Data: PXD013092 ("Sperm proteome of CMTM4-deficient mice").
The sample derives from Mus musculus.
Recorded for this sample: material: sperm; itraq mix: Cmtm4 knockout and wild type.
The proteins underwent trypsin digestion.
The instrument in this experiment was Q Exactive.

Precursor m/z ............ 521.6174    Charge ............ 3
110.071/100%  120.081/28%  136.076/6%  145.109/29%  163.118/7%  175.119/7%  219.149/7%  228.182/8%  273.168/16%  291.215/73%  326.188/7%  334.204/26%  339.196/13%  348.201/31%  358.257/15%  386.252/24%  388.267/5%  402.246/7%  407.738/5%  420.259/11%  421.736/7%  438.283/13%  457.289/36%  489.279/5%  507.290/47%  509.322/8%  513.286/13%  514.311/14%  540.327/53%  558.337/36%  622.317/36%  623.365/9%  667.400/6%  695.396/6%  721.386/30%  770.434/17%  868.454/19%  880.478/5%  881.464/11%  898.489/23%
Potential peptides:
#1 (itraq4)-AGIATHFVDSEK(itraq4)	99%
Modifications: an iTRAQ 4-plex tag on the N-terminus and an iTRAQ 4-plex tag on K12 | Formula: C64[13C]6H111N17[15N]2O21 | Monoisotopic mass: 1561.8344 Da | Precursor error: -2.6 ppm | Cleavages seen: 10 of 11 | Protein match: 3-hydroxyisobutyryl-CoA hydrolase, mitochondrial (Hibch, Q8QZS1) | Position in protein: 209-220 | Precursor neutral mass: 1561.830 Da | Order not shown by the fragments: A1-G2
Peak assignments: 291.22 y_1+ | 420.26 y_2+ | 507.29 y_3+ | 622.32 y_4+ | 721.39 y_5+ | 868.45 y_6+ | 273.17 b_2+ | 386.25 b_3+ | 457.29 b_4+ | 558.34 b_5+ | 695.40 b_6+ | 348.20 b_6++ | 421.74 b_7++ | 402.25 y_2-H2O+ | 489.28 y_3-H2O+ | 540.33 b_5-H2O+ | 339.20 b_6-H2O++ | 358.26 a_3+ | 667.40 a_6+ | 110.07 immonium H | 120.08 immonium F | 145.11 whole tag